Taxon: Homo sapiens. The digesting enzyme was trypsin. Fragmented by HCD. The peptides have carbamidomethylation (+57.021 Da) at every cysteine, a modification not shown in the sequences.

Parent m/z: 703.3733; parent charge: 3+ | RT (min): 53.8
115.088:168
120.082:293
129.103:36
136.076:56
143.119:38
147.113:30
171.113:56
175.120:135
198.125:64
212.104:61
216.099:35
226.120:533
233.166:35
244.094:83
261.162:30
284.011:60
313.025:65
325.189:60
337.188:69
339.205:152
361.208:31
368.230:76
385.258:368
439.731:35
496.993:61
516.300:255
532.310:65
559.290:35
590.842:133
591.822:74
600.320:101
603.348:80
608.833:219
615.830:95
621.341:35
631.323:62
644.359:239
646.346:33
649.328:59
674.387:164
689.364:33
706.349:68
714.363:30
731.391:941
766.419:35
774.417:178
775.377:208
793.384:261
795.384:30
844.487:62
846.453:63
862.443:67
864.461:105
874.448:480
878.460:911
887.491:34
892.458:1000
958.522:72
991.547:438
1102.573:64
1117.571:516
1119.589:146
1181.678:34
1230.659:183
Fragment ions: y1 +R (175.12), y3 +PI (385.26), y4 +M (516.30), y5 +Q (644.36), y6 +S (731.39), y7 +F (878.46), y7++ (439.73), y8 +L (991.55), y10++ +PQ (608.83), b6 (649.33), b7 +G (706.35), b8 +S (793.38), b9 +V (892.46), b11 +PQ (1117.57), b11++ (559.29), b12 +L (1230.66), b12++ (615.83), b13++ +F (689.36), b16++ +SQM (862.44), y3-NH3 (368.23), y6-NH3 (714.36), y9-NH3 (1102.57), y10-NH3++ (600.32), b6-H2O (631.32), b8-H2O (775.38), b9-H2O (874.45), a6 (621.34), a9 (864.46), int(PQ-CO) (198.13), int(SQ) (216.10), int(PQ) (226.12), int(LF-CO) (233.17), int(LF) (261.16), int(VPQ) (325.19), int(PQL) (339.21), immonium F (120.08)
What it could be:
1. (-17.03)-QTLVSHGSVPQLFSQMPIR, almost certain
Molecular formula: C94H150N26O27S
Calculated mass: 2107.0884 Da
Explained intensity: 80%
Bonds covered: 11 of 18
Protein match: DNA polymerase eta (POLH, Q9Y253)
Protein positions: 235-253
Organism: Homo sapiens
Neutral mass: 2107.098 Da
Order taken from the database: Q1-H6, P10-Q11, P17-I18